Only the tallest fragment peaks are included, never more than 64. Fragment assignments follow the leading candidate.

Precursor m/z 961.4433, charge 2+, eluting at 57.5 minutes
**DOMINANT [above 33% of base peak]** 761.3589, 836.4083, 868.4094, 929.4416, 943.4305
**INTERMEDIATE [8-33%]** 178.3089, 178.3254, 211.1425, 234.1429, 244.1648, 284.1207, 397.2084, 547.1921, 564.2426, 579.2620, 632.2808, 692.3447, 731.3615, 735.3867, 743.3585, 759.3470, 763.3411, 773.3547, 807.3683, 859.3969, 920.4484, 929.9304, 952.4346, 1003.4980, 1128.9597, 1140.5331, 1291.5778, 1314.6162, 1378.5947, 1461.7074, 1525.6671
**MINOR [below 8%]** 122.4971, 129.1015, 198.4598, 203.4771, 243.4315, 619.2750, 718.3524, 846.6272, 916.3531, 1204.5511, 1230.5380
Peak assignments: 234.1429 [y2]; 579.2620 [y5]; 692.3447 [y6]; 807.3683 [y7]; 920.4484 [y8]; 1204.5511 [y10]; 1291.5778 [y11]; 1378.5947 [y12]; 1525.6671 [y13]; 763.3411 [y13²⁺]; 868.4094 [y15²⁺]; 284.1207 [b3]; 397.2084 [b4]; 718.3524 [b7]; 1230.5380 [b11]; 129.1015 [y1-H2O]; 1314.6162 [y12-CH4SO]; 836.4083 [y15-CH4SO²⁺]; 859.3969 [y15-H2O²⁺]; 929.4416 [precursor-CH4SO²⁺]; 952.4346 [precursor-H2O²⁺]
Sequences that fit:
#1 GEPLFSSHM(ox)LDLSEESK | high
Theoretical neutral mass: 1920.8775 Da
Precursor mass error: -2.8 ppm
Matched intensity: 55%
Bonds covered: 11 of 16
Order not shown by the fragments: G1-E2, H8-M9, S13-E15, S16-K17

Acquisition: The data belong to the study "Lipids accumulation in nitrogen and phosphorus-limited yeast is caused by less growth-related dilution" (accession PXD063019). The study covers Yarrowia lipolytica and Rhodotorula toruloides. The sample: strain: IFO0880; material: cells; method: label-free data-dependent acquisition, Orbitrap Fusion Lumos. The peptides result from digestion with trypsin. Dissociation method: HCD.